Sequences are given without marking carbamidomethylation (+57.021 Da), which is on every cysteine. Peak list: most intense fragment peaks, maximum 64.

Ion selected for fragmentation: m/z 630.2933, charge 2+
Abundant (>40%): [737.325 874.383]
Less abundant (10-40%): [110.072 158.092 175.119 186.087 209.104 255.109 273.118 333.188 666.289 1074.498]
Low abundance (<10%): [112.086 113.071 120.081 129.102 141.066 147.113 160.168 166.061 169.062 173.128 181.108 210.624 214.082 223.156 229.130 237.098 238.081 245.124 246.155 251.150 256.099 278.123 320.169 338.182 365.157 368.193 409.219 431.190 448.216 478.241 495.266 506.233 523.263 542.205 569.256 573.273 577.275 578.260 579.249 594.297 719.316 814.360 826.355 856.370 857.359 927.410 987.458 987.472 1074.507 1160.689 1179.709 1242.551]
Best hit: NASIHASMDSAR, probability 99%
Modified residues: none
Elemental formula: C49H82N18O19S
Calculated monoisotopic mass: 1258.5724 Da
Mass error: -0.3 ppm
Residues whose order the peaks leave open: none
Peaks accounted for: 175.119 = y1 | 246.155 = y2 | 333.188 = y3 | 448.216 = y4 | 579.249 = y5 | 666.289 = y6 | 737.325 = y7 | 874.383 = y8 | 987.472 = y9 | 1074.498 = y10 | 573.273 = y11(2+) | 186.087 = b2 | 273.118 = b3 | 523.263 = b5 | 594.297 = b6 | 927.410 = b9 | 229.130 = y2-NH3 | 431.190 = y4-NH3 | 719.316 = y7-H2O | 856.370 = y8-H2O | 857.359 = y8-NH3 | 169.062 = b2-NH3 | 255.109 = b3-H2O | 368.193 = b4-H2O | 506.233 = b5-NH3 | 577.275 = b6-NH3 | 158.092 = a2 | 245.124 = a3 | 495.266 = a5 | 181.108 = internal-HA-CO | 209.104 = internal-HA | 223.156 = internal-IH-CO | 251.150 = internal-IH | 320.169 = internal-SIH-H2O | 338.182 = internal-SIH | 409.219 = internal-ASIH | 110.072 = Imm-H | 112.086 = Imm-R-NH3

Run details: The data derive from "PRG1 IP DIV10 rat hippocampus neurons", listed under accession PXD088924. Sample: Rattus norvegicus. The sample: material: primary hippocampal neurons, immunoprecipitate; time: 10 days in vitro. Peptides were generated by digestion with trypsin. Analysis was carried out on Q Exactive HF-X. These are deconvoluted peaks, so an ion of higher charge, the precursor included, can appear at its 1+ m/z.